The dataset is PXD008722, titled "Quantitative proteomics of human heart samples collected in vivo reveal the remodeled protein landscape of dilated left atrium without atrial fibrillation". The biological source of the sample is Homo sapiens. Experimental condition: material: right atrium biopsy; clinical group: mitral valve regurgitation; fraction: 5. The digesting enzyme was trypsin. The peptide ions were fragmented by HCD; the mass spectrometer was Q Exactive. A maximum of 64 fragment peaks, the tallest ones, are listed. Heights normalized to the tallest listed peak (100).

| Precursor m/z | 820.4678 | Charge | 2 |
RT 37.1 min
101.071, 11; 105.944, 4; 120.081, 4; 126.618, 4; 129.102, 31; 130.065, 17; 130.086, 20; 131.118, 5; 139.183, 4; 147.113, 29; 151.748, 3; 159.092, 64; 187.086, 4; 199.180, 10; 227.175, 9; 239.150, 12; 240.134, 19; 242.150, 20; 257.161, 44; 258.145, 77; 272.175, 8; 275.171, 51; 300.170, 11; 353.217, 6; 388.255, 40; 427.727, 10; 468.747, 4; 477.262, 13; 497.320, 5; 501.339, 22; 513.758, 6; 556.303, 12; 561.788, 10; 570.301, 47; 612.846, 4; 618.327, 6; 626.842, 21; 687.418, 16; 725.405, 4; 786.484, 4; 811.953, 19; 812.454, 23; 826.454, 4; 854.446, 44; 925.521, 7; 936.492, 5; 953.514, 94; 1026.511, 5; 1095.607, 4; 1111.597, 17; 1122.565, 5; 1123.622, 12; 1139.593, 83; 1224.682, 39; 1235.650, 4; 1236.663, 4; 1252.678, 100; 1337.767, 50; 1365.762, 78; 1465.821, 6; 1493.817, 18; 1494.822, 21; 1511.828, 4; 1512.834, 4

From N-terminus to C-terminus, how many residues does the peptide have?
Length: 13 residues.

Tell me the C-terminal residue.
Lysine, K.

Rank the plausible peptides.
LLNRNNEVWLIQK
Assignment confidence: 0.99
Alternatives: nothing close

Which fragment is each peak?
mz,ion
147.11,y1
275.17,y2
388.26,y3
501.34,y4
687.42,y5
786.48,y6
227.18,b2
497.32,b4
725.41,b6
854.45,b7
427.73,b7++
953.51,b8
477.26,b8++
1139.59,b9
570.30,b9++
1252.68,b10
626.84,b10++
1365.76,b11
1493.82,b12
129.10,y1-H2O
130.09,y1-NH3
257.16,y2-H2O
258.15,y2-NH3
936.49,b8-NH3
468.75,b8-NH3++
1122.57,b9-NH3
561.79,b9-NH3++
1235.65,b10-NH3
618.33,b10-NH3++
199.18,a2
826.45,a7
925.52,a8
1111.60,a9
1224.68,a10
1337.77,a11
1465.82,a12
811.95,precursor-NH3++
242.15,IQ internal
272.18,WL-CO internal
300.17,WL internal
101.07,imm Q
159.09,imm W
812.45,precursor-NH3++ isotope
1236.66,b10-NH3 isotope
1494.82,b12 isotope